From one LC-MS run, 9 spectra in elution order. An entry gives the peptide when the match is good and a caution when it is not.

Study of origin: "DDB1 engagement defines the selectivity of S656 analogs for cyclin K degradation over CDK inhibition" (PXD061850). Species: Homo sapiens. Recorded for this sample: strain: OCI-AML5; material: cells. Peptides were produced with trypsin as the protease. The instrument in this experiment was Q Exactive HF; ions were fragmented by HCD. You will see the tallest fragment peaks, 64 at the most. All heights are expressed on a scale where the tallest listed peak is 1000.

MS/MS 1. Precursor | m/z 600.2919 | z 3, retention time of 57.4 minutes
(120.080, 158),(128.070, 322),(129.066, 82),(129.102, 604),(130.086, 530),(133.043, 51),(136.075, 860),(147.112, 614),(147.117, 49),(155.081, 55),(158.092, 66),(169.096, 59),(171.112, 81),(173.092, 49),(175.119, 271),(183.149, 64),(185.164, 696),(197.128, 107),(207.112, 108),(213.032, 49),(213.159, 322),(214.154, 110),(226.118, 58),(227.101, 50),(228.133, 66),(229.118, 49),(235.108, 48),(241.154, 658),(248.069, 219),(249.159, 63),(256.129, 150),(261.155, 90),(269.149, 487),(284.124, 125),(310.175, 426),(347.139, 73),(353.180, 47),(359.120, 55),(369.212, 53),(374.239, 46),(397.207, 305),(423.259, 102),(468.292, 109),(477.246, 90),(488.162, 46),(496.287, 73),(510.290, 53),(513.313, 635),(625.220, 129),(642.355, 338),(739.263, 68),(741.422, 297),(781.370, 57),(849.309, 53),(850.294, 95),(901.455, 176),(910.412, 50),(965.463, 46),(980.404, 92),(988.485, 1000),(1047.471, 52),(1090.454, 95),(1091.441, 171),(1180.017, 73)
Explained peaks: 129.102 y1-H2O, 130.086 y1-NH3, 136.075 Imm-Y, 147.112 y1, 241.154 a2, 269.149 b2, 310.175 y2, 359.120 internal-NED, 369.212 a3, 397.207 b3, 423.259 y3, 488.162 internal-ENED, 510.290 b4, 781.370 y6, 910.412 y7, 1047.471 y8
Candidates:
1. (+26.02)-IEQLQNHENEDIYK, probability 0.90
Share of listed intensity explained: 40% | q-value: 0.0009

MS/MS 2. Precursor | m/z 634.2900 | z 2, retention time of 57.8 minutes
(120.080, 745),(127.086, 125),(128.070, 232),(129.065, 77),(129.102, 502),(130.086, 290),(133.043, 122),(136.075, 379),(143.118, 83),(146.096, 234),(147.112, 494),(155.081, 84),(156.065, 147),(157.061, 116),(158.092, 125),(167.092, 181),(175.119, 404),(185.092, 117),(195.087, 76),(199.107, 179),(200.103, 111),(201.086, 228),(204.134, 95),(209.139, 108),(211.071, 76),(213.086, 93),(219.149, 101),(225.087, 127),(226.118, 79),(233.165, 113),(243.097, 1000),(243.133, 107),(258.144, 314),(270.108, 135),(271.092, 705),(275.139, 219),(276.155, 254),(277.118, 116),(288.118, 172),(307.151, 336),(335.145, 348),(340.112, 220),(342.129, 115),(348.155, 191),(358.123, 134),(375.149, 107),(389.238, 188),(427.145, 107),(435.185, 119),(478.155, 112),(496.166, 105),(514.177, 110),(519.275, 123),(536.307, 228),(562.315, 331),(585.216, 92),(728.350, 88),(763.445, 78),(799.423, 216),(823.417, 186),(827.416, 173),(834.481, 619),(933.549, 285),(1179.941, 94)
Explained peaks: 120.080 Imm-F, 128.070 a1, 129.102 y1-H2O, 130.086 y1-NH3, 147.112 y1, 156.065 b1, 201.086 internal-AE, 243.097 a2, 243.133 internal-LE, 258.144 y2-H2O, 270.108 internal-SAE-H2O, 271.092 b2, 276.155 y2, 277.118 internal-EF, 288.118 internal-SAE, 340.112 b3-H2O, 348.155 internal-AEF, 358.123 b3, 375.149 internal-SSAE, 389.238 y3, 427.145 b4-H2O, 435.185 internal-SAEF, 514.177 b5-H2O, 519.275 y4-NH3, 536.307 y4, 585.216 b6-H2O, 823.417 y7
Candidates:
1. (+26.02)-EDSSSAEFLEK, probability 0.90
Share of listed intensity explained: 53% | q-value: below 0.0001

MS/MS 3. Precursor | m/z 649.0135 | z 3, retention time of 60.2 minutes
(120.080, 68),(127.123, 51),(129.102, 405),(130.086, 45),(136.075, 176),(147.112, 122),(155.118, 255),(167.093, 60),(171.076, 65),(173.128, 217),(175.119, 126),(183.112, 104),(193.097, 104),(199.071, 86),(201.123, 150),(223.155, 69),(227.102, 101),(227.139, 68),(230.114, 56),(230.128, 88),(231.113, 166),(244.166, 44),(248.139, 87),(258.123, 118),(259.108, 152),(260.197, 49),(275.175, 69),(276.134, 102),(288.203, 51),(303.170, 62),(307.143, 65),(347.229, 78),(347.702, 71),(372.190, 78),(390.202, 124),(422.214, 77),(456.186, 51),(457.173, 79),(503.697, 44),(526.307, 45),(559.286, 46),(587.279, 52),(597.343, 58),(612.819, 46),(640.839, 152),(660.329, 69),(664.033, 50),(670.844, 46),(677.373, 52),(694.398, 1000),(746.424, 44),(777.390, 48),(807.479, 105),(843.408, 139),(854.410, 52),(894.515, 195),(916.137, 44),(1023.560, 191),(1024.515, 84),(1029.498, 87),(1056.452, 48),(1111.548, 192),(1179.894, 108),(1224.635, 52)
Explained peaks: 173.128 a2, 175.119 y1, 183.112 b2-H2O, 201.123 b2, 559.286 y5, 612.819 y11++, 660.329 y6, 854.410 y7, 1024.515 y9, 1111.548 y10, 1224.635 y11
Candidates:
1. VTVAGGVHISGLH(+57.02)TESAPR, probability 0.40
2. anything else, probability 0.60

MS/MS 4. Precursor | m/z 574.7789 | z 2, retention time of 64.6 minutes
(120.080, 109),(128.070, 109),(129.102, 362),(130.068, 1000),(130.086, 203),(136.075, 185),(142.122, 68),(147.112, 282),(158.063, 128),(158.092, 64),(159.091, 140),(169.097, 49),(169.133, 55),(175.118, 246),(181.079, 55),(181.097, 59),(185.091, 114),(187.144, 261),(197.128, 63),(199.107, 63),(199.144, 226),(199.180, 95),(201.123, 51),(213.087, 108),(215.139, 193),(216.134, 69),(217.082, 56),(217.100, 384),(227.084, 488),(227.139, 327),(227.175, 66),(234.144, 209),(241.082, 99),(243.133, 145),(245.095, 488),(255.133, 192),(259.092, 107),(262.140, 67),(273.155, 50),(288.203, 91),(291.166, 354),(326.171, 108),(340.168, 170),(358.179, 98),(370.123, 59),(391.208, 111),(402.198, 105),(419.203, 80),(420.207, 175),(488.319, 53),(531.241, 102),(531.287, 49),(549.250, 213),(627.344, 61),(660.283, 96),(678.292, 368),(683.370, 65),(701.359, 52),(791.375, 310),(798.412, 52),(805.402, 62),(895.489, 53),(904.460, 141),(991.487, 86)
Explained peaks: 129.102 y1-H2O, 130.068 a1, 130.086 y1-NH3, 147.112 y1, 158.063 b1, 199.180 internal-LI-CO, 201.123 internal-SL, 215.139 internal-IE-CO, 216.134 y2-H2O, 217.100 a2, 227.084 b2-H2O, 227.175 internal-LI, 234.144 y2, 241.082 internal-EE-H2O, 243.133 internal-IE, 245.095 b2, 259.092 internal-EE, 273.155 y3-H2O, 291.166 y3, 340.168 b3-H2O, 358.179 b3, 402.198 y4-H2O, 420.207 y4, 531.241 y5-H2O, 549.250 y5, 660.283 y6-H2O, 678.292 y6, 791.375 y7, 904.460 y8, 991.487 y9
Candidates:
1. (+26.02)-MSLIEEEGSK, probability 0.90
Share of listed intensity explained: 65% | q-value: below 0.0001

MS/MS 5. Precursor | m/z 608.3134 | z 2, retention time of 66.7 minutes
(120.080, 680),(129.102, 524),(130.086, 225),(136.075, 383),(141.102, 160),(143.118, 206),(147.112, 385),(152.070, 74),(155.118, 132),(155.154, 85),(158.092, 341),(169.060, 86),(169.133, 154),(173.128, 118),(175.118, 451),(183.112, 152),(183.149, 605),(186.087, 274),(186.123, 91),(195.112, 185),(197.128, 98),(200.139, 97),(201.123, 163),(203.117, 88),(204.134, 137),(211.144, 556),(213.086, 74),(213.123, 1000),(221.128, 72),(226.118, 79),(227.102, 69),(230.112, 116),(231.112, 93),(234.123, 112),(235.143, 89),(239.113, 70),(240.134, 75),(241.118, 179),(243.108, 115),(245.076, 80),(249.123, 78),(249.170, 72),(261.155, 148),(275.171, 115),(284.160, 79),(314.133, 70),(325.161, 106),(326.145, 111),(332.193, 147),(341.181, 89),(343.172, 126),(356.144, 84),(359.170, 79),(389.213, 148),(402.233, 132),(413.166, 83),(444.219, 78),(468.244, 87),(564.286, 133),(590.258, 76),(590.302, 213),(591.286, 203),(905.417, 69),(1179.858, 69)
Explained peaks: 129.102 y1-H2O, 130.086 y1-NH3, 147.112 y1, 186.123 y2-H2O, 204.134 y2, 213.123 a2, 241.118 b2, 243.108 internal-NAG, 275.171 y3, 356.144 b3, 389.213 y4, 402.233 y8++, 413.166 b4
Candidates:
1. (+26.02)-DVDGLTSINAGK, probability 0.85
2. anything else, probability 0.15
Share of listed intensity explained: 29% | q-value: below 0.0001

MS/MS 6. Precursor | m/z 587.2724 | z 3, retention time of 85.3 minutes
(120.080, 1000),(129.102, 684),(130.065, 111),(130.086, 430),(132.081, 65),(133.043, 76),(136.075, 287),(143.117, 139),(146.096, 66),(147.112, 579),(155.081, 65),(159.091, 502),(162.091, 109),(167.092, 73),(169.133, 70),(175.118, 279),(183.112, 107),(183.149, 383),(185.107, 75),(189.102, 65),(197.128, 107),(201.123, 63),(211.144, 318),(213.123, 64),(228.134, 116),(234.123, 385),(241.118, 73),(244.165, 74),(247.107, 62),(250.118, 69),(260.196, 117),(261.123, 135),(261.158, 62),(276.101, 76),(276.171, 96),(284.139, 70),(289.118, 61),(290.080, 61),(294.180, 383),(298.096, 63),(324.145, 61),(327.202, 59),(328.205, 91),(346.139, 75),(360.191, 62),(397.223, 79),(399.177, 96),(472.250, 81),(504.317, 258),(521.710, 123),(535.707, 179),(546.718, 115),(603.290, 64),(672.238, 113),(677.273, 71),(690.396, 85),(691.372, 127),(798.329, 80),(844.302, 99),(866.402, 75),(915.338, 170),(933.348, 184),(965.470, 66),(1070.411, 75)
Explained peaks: 120.080 Imm-F, 129.102 y1-H2O, 130.086 y1-NH3, 133.043 Imm-C(cam), 147.112 y1, 159.091 Imm-W, 183.149 internal-PI-CO, 211.144 internal-PI, 261.158 internal-IF, 276.171 y2-H2O, 284.139 internal-WP, 290.080 internal-C(+57.02)E, 294.180 y2, 324.145 internal-HW, 397.223 internal-WPI, 399.177 b3, 504.317 y4, 535.707 b9++, 677.273 b11++, 690.396 y5, 844.302 b7-H2O, 915.338 b8-H2O, 933.348 b8, 1070.411 b9
Candidates:
1. GFH(+57.02)C(+57.02)ESSAHWPIFK, probability 0.40
2. (+57.02)-GFHC(+57.02)ESSAHWPIFK, probability 0.30
3. anything else, probability 0.30

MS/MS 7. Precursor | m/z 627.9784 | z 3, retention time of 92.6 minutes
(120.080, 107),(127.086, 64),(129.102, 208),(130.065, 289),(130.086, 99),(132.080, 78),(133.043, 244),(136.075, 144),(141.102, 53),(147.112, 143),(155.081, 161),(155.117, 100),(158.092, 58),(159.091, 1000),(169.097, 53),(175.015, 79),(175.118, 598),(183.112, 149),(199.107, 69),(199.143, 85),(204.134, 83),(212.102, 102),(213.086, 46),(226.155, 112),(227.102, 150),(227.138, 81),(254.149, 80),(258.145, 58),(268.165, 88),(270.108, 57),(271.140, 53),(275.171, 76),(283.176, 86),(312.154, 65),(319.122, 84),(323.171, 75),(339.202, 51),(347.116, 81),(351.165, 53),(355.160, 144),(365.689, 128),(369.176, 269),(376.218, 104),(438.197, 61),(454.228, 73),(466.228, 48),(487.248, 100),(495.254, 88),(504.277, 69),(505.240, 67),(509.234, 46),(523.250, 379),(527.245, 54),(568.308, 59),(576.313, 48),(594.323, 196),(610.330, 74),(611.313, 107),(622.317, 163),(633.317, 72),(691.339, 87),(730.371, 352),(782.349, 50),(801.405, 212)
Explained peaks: 127.086 internal-GP-CO, 129.102 y1-H2O, 130.086 y1-NH3, 133.043 Imm-C(cam), 141.102 internal-AP-CO, 147.112 y1, 155.081 internal-GP, 155.117 a2, 159.091 Imm-W, 169.097 internal-AP, 183.112 b2, 199.107 internal-PE-CO, 204.134 y2, 212.102 internal-GPG, 227.102 internal-PE, 254.149 internal-PGV, 258.145 y3-NH3, 275.171 y3, 312.154 b3, 319.122 internal-C(+57.02)W-CO, 347.116 internal-C(+57.02)W, 351.165 b4-H2O, 355.160 internal-PEQ, 365.689 y7++, 369.176 b4, 376.218 y4, 466.228 b5, 487.248 y5-NH3, 495.254 a6, 504.277 y5, 505.240 b6-H2O, 523.250 b6, 527.245 internal-PEQTA, 594.323 a7, 622.317 b7, 633.317 y6, 730.371 y7, 782.349 b8, 801.405 y8
Candidates:
1. (+26.02)-VGEGPGVC(+57.02)WLAPEQTAGK, probability 0.90
Share of listed intensity explained: 68% | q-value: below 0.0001

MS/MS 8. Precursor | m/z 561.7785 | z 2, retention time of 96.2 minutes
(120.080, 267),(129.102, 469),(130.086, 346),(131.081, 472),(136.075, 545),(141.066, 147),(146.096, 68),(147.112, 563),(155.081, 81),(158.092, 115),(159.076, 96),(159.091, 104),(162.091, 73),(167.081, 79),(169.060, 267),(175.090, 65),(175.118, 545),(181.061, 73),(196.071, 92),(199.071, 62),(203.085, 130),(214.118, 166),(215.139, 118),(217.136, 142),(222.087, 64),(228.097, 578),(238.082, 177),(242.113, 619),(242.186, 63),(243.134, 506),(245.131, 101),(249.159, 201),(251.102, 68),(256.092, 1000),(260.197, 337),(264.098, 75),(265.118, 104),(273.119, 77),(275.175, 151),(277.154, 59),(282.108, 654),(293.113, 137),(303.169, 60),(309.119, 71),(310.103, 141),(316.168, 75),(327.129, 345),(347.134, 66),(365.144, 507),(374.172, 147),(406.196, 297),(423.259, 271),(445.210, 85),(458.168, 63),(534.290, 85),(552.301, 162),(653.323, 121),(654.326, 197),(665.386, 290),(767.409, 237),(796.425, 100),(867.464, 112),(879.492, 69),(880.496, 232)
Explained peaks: 129.102 y1-H2O, 130.086 y1-NH3, 136.075 Imm-Y, 147.112 y1, 228.097 a2, 238.082 b2-H2O, 242.186 y2-H2O, 256.092 b2, 260.197 y2, 309.119 b3-H2O, 310.103 b3-NH3, 316.168 internal-AML, 327.129 b3, 374.172 internal-MLE, 406.196 internal-LEY, 423.259 y3, 445.210 internal-AMLE, 458.168 b4, 534.290 y4-H2O, 552.301 y4, 665.386 y5, 796.425 y6, 867.464 y7
Candidates:
1. (+26.02)-DNAMLEYLK, probability 0.75
2. anything else, probability 0.25

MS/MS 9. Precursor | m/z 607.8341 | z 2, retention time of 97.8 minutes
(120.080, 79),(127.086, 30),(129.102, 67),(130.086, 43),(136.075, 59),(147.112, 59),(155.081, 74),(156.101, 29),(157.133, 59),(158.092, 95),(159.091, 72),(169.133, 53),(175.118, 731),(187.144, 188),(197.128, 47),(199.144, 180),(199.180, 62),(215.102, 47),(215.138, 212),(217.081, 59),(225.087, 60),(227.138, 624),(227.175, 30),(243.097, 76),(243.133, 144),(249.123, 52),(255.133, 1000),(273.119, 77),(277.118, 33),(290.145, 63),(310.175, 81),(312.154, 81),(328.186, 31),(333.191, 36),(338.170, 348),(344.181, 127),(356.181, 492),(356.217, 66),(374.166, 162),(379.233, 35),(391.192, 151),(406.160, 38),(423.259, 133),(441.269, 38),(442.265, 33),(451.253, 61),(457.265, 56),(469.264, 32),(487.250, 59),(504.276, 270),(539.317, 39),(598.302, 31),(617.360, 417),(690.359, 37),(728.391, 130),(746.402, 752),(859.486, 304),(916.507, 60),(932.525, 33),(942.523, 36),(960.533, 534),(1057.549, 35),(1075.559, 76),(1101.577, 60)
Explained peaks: 158.092 y1-NH3, 175.118 y1, 187.144 internal-TI-CO, 197.128 internal-TI-H2O, 199.180 internal-II-CO, 215.138 internal-TI, 217.081 internal-DT, 227.138 a2, 227.175 internal-II, 243.133 internal-IE, 255.133 b2, 273.119 y2-NH3, 290.145 y2, 328.186 a3, 338.170 b3-H2O, 344.181 internal-TIE, 356.181 b3, 356.217 internal-IEI, 374.166 y3-NH3, 391.192 y3, 441.269 a4, 451.253 b4-H2O, 457.265 internal-TIEI, 469.264 b4, 487.250 y4-NH3, 504.276 y4, 598.302 b5, 617.360 y5, 728.391 y6-H2O, 746.402 y6, 859.486 y7, 942.523 y8-H2O, 960.533 y8, 1057.549 y9-H2O, 1075.559 y9
Candidates:
1. (+26.02)-IDTIEIITDR, probability 0.85
2. anything else, probability 0.15
Share of listed intensity explained: 81% | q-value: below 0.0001